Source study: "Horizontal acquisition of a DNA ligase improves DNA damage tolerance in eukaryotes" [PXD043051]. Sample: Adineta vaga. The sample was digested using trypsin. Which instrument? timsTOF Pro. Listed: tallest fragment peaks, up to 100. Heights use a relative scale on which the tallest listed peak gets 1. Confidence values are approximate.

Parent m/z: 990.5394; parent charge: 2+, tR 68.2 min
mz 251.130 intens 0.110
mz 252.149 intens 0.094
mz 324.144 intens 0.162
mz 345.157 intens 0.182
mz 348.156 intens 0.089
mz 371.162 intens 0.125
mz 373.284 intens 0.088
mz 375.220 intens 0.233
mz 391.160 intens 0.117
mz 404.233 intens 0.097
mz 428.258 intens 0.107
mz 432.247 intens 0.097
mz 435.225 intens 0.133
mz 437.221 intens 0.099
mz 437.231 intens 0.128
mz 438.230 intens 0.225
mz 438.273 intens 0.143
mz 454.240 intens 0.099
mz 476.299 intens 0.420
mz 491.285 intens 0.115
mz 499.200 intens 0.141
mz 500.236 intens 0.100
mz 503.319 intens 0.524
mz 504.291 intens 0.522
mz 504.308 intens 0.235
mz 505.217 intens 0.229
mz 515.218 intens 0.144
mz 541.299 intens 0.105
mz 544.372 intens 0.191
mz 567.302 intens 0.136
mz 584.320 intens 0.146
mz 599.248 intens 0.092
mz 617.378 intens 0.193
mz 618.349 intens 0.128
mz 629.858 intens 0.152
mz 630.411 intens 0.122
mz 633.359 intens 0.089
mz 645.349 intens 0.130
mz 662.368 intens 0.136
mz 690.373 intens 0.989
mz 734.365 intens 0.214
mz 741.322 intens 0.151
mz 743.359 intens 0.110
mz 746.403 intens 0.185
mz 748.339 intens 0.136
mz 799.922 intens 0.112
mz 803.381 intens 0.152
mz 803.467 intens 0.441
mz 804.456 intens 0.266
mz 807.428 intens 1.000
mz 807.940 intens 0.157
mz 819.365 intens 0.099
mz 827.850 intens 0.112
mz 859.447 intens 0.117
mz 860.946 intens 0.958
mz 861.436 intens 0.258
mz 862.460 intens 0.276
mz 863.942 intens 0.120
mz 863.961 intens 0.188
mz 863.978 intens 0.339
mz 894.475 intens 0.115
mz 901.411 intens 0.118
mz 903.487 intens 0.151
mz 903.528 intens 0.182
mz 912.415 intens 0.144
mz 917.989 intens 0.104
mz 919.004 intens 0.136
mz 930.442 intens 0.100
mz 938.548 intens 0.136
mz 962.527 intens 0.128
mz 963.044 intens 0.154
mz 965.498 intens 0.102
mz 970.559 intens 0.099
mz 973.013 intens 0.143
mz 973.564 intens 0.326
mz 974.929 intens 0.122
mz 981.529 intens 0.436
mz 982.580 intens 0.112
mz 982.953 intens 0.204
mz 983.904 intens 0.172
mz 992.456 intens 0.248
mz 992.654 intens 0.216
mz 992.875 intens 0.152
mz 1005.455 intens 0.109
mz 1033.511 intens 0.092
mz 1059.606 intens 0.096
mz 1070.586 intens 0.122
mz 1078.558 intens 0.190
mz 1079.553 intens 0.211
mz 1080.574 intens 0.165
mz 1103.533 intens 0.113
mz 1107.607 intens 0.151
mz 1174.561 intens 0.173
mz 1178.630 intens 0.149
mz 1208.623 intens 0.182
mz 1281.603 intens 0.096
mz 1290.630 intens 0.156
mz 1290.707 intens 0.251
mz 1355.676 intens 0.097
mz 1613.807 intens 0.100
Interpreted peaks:
- 375.220: y3
- 391.160: internal-FQD
- 437.231: internal-LHW
- 476.299: a5
- 503.319: y4
- 504.291: b5
- 618.349: y5
- 690.373: b6
- 746.403: y6
- 803.467: b7
- 807.428: y13^2
- 860.946: b15^2
- 863.961: y14^2
- 973.564: b9
- 981.529: precursor-18^2
- 1070.586: b10-17
- 1078.558: y9
- 1079.553: y9 isotope
- 1290.707: y11
Rank 1: GPVLHWLVANFQDKDLK, probability 99%
Error: +0.7 ppm
Intensity explained: 39%
Bonds covered: 12 of 16
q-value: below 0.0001
Precursor neutral mass: 1979.064 Da
Order not shown by the fragments: G1-V3, N10-F11, L16-K17